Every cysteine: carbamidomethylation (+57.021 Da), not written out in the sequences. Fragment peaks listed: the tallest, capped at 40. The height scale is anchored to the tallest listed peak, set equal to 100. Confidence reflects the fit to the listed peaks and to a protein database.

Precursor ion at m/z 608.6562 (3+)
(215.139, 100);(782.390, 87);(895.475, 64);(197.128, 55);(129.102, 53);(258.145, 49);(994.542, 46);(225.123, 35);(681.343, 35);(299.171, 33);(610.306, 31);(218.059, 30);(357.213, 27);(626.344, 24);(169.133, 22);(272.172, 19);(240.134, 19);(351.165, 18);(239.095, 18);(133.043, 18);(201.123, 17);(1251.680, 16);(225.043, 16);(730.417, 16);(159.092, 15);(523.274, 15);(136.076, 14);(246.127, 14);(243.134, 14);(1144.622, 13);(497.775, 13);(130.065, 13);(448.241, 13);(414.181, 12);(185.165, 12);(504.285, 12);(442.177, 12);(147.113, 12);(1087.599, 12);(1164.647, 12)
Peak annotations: 133.043 -> immonium C(cam) | 201.123 -> internal IS | 215.139 -> a2 | 218.059 -> internal GC | 225.123 -> b2-H2O | 240.134 -> internal ISG-H2O | 243.134 -> b2 | 258.145 -> internal ISG | 272.172 -> y2 | 357.213 -> internal SGIV | 442.177 -> b4-H2O | 448.241 -> y8(2+) | 497.775 -> y9(2+) | 523.274 -> y4 | 610.306 -> y5 | 626.344 -> y12(2+) | 681.343 -> y6 | 782.390 -> y7 | 895.475 -> y8 | 994.542 -> y9 | 1164.647 -> y11 | 1251.680 -> y12
Proposed sequence: ELGCISGIVITASHNPR
Estimated confidence: 0.99
Lower-ranked matches: none close
Modifications: only the fixed ones; Calculated monoisotopic mass: 1822.9360 Da; Error: +5.9 ppm; Intensity explained: 66%; Cleavages seen: 10 of 16; From protein: Phosphoglucomutase (pgcA_1, C7G6G9); Residues: 133-149; Measured neutral mass: 1822.947 Da; Stretches of unproven order: E1-L2, G3-I5, G7-I8, H14-N15, P16-R17

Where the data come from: The biological material was derived from Roseburia intestinalis L1-82. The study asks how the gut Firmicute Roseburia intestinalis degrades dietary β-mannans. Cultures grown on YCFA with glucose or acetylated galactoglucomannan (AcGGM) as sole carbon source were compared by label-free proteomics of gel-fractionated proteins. Enzyme: trypsin. Instrument: Q Exactive, HCD.